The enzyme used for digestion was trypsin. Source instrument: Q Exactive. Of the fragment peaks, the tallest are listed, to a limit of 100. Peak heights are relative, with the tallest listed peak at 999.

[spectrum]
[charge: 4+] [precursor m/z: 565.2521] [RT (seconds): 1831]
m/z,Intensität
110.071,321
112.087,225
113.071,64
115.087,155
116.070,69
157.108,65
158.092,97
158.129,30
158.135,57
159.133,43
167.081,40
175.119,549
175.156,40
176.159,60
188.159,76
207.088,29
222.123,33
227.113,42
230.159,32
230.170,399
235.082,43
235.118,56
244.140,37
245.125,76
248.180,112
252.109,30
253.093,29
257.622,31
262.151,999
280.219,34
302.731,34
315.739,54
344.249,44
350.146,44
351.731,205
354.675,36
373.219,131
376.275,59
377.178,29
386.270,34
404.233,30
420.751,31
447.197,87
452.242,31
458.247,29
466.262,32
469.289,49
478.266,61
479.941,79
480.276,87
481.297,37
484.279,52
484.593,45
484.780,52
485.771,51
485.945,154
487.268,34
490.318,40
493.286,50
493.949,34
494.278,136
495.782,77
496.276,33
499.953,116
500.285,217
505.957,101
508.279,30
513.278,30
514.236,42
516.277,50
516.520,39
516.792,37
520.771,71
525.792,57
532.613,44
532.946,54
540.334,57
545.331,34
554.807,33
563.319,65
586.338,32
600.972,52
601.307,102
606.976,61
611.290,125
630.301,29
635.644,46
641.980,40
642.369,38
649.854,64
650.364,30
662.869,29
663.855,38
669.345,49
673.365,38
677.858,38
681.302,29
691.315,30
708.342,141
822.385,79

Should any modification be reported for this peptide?
Yes, specifically a TMT 6/10/11-plex tag on the N-terminus, a TMT 6/10/11-plex tag on K1, phosphorylation on S3 and phosphorylation on S4.

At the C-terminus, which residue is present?
Arginine, written R.

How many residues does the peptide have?
14 amino acid residues.

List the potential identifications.
[TMT6plex]-K[TMT6plex]DS[Phospho]S[Phospho]DRENPPHDSR
Conf.: highly likely, 90%

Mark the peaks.
immonium H at 110.071; immonium R-NH3 at 112.087; y1-H2O at 157.108; y1-NH3 at 158.092; y1 at 175.119; whole tag at 230.170; y2-H2O at 244.140; y2-NH3 at 245.125; y4 2+ at 257.622; y2 at 262.151; internal PHD at 350.146; b2 2+ at 351.731; y6 2+ at 354.675; y3 at 377.178; internal PPHD at 447.197; y4 at 514.236; y5 at 611.290; y6-NH3 at 691.315; y6 at 708.342; y7 at 822.385

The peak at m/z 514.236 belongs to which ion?
m/z: 514.236 | Ion: y4 | Description: the last 4 residues (HDSR), charge 1+

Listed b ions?
b2.